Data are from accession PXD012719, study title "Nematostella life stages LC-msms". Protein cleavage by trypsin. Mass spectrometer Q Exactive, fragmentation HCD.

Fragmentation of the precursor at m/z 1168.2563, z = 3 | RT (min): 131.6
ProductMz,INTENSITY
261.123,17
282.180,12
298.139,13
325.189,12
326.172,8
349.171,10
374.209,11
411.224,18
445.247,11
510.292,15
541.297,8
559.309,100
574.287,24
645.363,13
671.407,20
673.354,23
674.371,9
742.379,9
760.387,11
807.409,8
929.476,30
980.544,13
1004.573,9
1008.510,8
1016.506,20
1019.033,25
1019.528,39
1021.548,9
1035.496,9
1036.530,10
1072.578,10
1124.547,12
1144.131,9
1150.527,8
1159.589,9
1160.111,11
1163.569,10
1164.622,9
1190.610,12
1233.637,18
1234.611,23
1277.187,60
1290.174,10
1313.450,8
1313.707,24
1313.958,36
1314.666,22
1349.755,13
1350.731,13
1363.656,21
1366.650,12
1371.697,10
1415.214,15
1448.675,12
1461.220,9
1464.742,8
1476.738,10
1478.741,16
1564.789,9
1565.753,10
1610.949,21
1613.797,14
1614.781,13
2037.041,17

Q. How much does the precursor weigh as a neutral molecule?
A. 3501.747 Da [(m/z − 1.00728) × 3].

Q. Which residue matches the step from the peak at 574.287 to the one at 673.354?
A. The peaks are 99.067 apart, matching valine (V) with residue mass 99.068.

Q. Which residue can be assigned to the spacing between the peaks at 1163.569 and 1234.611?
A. Gap: 71.042 | Match: alanine (A) | Residue mass: 71.037

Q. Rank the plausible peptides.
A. YPIAEVSYLSDEVPVQVHLEAFSPC(+57.02)IPLDSK
Match confidence: secure

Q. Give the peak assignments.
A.
ion	m/z
b2	261.12
int(PIA)	282.18
int(PVQ)	325.19
int(EVP)	326.17
y3	349.17
b3	374.21
int(PIAE)	411.22
b4	445.25
int(PIAEV)	510.29
y5-18	541.30
y5	559.31
b5	574.29
a6	645.36
b6	673.35
b7-18	742.38
b7	760.39
y14^2+	807.41
y8	929.48
y9	1016.51
y18^2+	1019.03
y18^2+ isotope	1019.53
b9	1036.53
y10	1163.57
y11	1234.61
y12	1363.66
y13	1476.74
y14	1613.80
y18	2037.04

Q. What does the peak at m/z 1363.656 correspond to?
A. For m/z 1363.656, the assignment is y12: the last 12 residues (EAFSPCIPLDSK), charge 1+.